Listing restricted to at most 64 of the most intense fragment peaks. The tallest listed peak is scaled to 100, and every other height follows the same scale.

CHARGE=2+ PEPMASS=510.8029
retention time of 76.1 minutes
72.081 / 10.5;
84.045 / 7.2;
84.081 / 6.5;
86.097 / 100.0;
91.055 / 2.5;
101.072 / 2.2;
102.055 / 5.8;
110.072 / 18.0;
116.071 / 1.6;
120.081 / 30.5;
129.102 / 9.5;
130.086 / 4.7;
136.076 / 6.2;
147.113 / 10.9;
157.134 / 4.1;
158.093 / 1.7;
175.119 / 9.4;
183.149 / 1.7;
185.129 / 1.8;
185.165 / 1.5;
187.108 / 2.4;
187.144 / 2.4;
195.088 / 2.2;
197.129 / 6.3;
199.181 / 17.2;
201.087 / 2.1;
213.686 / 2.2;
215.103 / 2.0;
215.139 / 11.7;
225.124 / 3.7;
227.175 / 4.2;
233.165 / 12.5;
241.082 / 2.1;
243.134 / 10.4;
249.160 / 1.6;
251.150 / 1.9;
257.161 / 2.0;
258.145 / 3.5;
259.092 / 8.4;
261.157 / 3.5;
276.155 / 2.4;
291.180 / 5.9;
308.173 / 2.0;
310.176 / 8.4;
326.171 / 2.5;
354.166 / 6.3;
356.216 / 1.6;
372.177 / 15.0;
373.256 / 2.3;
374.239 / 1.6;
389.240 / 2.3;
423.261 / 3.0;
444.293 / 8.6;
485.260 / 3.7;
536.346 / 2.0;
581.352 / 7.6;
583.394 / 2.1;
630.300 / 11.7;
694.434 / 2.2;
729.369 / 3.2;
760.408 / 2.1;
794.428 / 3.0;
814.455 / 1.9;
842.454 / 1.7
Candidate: IIEELLYK
Confidence in the match: highly likely, 85%
Next best: something else, less likely, 15%
Elemental formula: C49H81N9O14 | Monoisotopic mass: 1019.5903 Da | Mass error: +0.9 ppm | Share of listed intensity explained: 49% | Bonds covered: 6 of 7 | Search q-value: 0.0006 | Protein: Fructose-1,6-bisphosphatase class 3 (fbp, Q99RB9) | Location: 151-158 | Neutral mass: 1019.591 Da | Residues whose order the peaks leave open: none
Peak labels:
* 147.113 = y1
* 310.176 = y2
* 423.261 = y3
* 536.346 = y4
* 794.428 = y6
* 227.175 = b2
* 356.216 = b3
* 485.260 = b4
* 129.102 = y1-H2O
* 130.086 = y1-NH3
* 199.181 = a2
* 354.166 = internal IEE-H2O
* 372.177 = internal IEE
* 84.045 = imm E-H2O
* 84.081 = imm K-NH3
* 86.097 = imm L/I
* 102.055 = imm E
* 136.076 = imm Y

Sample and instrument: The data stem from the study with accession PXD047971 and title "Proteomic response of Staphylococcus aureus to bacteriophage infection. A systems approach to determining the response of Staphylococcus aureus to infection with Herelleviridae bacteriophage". The sample is from Staphylococcus aureus. The sample: strain: SA191REV (sequence type 239); material: cells; medium: LB. Digestion enzyme: trypsin. The measurements were made on Q Exactive HF.